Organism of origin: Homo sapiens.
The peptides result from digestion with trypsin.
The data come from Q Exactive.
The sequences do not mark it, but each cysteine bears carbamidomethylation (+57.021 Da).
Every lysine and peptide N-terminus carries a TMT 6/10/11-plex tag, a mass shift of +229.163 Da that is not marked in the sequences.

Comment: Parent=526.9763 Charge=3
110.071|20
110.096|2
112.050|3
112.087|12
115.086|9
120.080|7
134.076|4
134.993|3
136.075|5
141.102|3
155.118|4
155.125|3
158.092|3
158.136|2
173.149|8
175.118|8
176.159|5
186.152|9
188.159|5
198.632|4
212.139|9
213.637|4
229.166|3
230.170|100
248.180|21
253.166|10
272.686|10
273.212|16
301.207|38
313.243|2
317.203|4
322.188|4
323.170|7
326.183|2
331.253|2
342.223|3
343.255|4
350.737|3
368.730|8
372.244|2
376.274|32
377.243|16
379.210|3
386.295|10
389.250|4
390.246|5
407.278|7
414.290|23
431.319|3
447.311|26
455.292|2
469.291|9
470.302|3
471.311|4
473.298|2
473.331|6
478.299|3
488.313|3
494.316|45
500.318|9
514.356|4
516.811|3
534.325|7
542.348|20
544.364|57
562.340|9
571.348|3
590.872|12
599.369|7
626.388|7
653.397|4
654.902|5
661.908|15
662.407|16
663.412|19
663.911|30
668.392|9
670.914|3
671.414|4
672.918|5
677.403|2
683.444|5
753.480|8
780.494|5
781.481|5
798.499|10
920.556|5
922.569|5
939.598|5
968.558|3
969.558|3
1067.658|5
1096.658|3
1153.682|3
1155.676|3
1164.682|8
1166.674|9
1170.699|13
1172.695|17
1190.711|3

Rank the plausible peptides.
AIQGS[Phospho]LRPAK, probability 0.99

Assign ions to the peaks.
112.09  imm(R-NH3)
230.17  intact tag
272.69  y3++
273.21  a1+
301.21  b1+
342.22  y4-NH3++
350.74  y4++
376.27  y1+
386.30  a2+
407.28  y5++
414.29  b2+
447.31  y2+
469.29  b7-H3PO4++
470.30  y7-H3PO4++
494.32  p-H3PO4+++
514.36  a3+
534.33  y8-H3PO4++
542.35  b3+
544.36  y3+
590.87  y9-H3PO4++
599.37  b4+
668.39  b5-H3PO4+
683.44  y4-NH3+
781.48  b6-H3PO4+
939.60  y7-H3PO4+
1067.66  y8-H3PO4+